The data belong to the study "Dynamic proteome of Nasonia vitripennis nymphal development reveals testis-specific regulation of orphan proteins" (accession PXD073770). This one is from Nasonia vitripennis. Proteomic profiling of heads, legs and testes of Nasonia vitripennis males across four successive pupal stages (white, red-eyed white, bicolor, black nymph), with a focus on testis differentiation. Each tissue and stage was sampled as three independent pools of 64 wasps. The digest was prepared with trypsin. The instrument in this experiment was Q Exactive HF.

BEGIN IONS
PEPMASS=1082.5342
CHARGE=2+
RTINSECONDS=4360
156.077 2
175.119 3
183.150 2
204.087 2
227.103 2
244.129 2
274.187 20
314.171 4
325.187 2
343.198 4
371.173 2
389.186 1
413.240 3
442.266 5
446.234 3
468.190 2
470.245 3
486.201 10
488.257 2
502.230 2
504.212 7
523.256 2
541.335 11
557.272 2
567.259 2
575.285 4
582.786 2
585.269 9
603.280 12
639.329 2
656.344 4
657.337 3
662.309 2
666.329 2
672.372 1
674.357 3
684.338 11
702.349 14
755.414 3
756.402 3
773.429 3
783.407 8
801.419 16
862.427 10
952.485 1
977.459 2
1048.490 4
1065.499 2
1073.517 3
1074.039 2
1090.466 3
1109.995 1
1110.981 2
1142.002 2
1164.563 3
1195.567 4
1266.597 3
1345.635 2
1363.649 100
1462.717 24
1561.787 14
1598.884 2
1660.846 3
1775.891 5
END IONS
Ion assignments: 175.119 -> y1; 244.129 -> internal KD; 274.187 -> y2; 314.171 -> internal DVV; 343.198 -> internal KDV; 371.173 -> b3-H2O; 389.186 -> b3; 413.240 -> internal DVVV; 442.266 -> internal KDVV; 446.234 -> y4; 486.201 -> b4-H2O; 502.230 -> internal PAFAD; 504.212 -> b4; 557.272 -> y5-H2O; 575.285 -> a5; 585.269 -> b5-H2O; 603.280 -> b5; 662.309 -> y6; 674.357 -> a6; 684.338 -> b6-H2O; 702.349 -> b6; 783.407 -> b7-H2O; 801.419 -> b7; 862.427 -> y8; 952.485 -> y18(2+); 977.459 -> y9; 1048.490 -> y10; 1195.567 -> y11; 1266.597 -> y12; 1345.635 -> y13-H2O; 1363.649 -> y13; 1462.717 -> y14; 1561.787 -> y15; 1660.846 -> y16; 1775.891 -> y17
Proposed peptides: {"EMKDVVVPAFADSISEGDVR": 0.99}
PTMs: none
Elemental formula: C93H150N24O33S
Precursor mass error: +1.0 ppm
Intensity explained: 82%
Protein's organism: Nasonia vitripennis
Residues the ladder does not order: E1-M2, S13-I14, S15-E16, G17-D18